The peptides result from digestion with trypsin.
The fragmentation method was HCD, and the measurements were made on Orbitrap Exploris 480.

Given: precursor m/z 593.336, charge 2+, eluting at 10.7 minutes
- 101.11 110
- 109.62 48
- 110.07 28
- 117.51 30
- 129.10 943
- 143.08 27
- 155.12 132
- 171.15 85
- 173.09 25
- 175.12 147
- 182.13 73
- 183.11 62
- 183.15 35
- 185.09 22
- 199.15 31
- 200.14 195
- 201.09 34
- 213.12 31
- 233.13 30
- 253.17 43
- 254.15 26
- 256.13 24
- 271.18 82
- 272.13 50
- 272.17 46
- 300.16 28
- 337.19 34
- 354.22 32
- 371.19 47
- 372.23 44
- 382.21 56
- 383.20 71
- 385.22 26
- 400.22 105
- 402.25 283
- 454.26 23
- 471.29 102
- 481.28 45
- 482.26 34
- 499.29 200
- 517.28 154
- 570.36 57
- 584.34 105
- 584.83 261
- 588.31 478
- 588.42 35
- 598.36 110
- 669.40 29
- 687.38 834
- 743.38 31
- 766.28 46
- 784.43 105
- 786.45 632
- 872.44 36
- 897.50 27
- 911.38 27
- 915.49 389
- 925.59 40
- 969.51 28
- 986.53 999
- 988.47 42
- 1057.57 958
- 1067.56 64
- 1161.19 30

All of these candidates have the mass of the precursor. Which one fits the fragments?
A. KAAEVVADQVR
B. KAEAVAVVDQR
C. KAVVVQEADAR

Answer A: KAAEVVADQVR. Counting the matched b and y ions gives 16 for A, 10 for B and 4 for C.

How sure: 0.99
Ions assigned:
101.11	a1
143.08	int. AA
171.15	int. VV-CO
173.09	int. AE-CO
175.12	y1
182.13	b2-H2O
183.11	b2-NH3
199.15	int. VV
200.14	b2
201.09	int. AE
253.17	b3-H2O
254.15	b3-NH3
271.18	b3
272.13	int. AAE
371.19	int. AAEV
372.23	a4
382.21	b4-H2O
383.20	b4-NH3
385.22	y3-NH3
400.22	b4
402.25	y3
471.29	a5
481.28	b5-H2O
482.26	b5-NH3
499.29	b5
517.28	y4
570.36	a6
584.34	parent-H2O(2+)
584.83	parent-NH3(2+)
588.31	y5
598.36	b6
669.40	b7
687.38	y6
784.43	b8
786.45	y7
915.49	y8
969.51	y9-NH3
986.53	y9
1057.57	y10